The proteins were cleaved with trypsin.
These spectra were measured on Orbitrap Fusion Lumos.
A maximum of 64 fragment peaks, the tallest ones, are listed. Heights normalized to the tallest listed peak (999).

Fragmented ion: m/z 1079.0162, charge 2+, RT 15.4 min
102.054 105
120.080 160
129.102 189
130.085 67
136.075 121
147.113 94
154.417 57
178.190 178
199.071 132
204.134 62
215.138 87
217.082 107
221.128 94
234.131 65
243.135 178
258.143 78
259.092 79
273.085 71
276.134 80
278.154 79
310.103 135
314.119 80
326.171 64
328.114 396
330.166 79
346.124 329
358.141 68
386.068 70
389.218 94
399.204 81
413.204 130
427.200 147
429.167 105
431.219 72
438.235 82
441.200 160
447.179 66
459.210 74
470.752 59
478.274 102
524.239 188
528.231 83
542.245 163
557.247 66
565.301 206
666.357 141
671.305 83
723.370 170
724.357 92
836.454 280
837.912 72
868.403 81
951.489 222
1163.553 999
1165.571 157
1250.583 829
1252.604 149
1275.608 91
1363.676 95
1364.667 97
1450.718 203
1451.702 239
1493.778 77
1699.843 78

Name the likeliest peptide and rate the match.
ESELTFSLSPDDLGTSSIMK
ID confidence: 0.99

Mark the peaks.
y11 1163.553
y12 1250.583
b3-H2O 328.114
b3 346.124
y8 836.454
y9 951.489
y5 565.301
y14 1450.718
y1-H2O 129.102
EL internal 243.135
y7 723.370
b5-H2O 542.245
b4-H2O 441.200
immonium F 120.080
y6 666.357
b2-H2O 199.071
LSPD internal 413.204
b2 217.082
a1 102.054
y4 478.274
y13 1363.676
y1 147.113
LT internal 215.138
y2 278.154
SEL internal 330.166
b4 459.210
y1-NH3 130.085

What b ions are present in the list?
b2, b3 and b4.